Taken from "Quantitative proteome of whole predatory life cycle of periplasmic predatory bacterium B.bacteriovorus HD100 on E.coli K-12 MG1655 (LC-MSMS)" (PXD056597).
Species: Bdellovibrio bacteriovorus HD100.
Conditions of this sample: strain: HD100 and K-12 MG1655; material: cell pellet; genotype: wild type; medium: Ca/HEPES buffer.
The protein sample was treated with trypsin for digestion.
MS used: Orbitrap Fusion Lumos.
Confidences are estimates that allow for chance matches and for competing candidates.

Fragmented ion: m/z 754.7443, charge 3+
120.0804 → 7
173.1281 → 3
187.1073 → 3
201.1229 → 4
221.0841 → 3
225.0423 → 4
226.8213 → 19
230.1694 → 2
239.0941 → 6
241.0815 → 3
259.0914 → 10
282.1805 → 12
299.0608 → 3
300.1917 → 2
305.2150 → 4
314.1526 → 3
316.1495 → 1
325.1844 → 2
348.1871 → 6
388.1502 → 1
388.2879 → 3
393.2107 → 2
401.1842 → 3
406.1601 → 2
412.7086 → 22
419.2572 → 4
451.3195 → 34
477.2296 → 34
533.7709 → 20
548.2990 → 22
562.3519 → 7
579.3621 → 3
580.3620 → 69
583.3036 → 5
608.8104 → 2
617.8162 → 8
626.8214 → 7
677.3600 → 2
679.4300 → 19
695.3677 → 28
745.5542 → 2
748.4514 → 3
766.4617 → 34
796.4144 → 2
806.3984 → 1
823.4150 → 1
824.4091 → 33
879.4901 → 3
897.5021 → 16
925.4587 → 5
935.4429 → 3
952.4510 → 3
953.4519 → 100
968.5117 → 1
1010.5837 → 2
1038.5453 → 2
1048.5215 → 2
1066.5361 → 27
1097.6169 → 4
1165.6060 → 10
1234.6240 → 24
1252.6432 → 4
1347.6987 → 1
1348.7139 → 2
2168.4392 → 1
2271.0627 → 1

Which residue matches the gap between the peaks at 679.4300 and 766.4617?
The distance between the peaks is 87.0317, which fits the residue mass of serine (S), 87.0320.

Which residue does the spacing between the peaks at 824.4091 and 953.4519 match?
Peak-to-peak difference 129.0428; matches glutamate (E), residue mass 129.0426.

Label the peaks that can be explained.
b5 953.4519; y2 580.3620; y1 451.3195; y4 766.4617; b4 824.4091; b3 695.3677; b6 1066.5361; b8-H2O 1234.6240; b2 548.2990; y3 679.4300; y5 897.5021; int. LVS-H2O 282.1805; b7 1165.6060; int. EE 259.0914; imm. F 120.0804; y2-H2O 562.3519; a5 925.4587; tag ion 305.2150; b8 1252.6432; b1 419.2572; y7 1097.6169; int. SL 201.1229; int. VS 187.1073; int. SL-CO 173.1281; y4-H2O 748.4514; int. EE-H2O 241.0815; b5-H2O 935.4429; y5-H2O 879.4901; b6-H2O 1048.5215; int. EFE 406.1601; y6 1010.5837; b3-H2O 677.3600; int. LVS 300.1917; a4 796.4144; b9-H2O iso1 1348.7139; a6 1038.5453; int. SVE 316.1495; b4-H2O 806.3984; b9-H2O 1347.6987; int. EFE-H2O 388.1502

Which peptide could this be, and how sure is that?
[TMTpro]-NEFEELVSLMSVEK[TMTpro], 99%

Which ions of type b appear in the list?
b1, b2, b3, b4, b5, b6, b7 and b8.

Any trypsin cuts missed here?
Count: 0.

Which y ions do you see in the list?
y1, y2, y3, y4, y5, y6 and y7.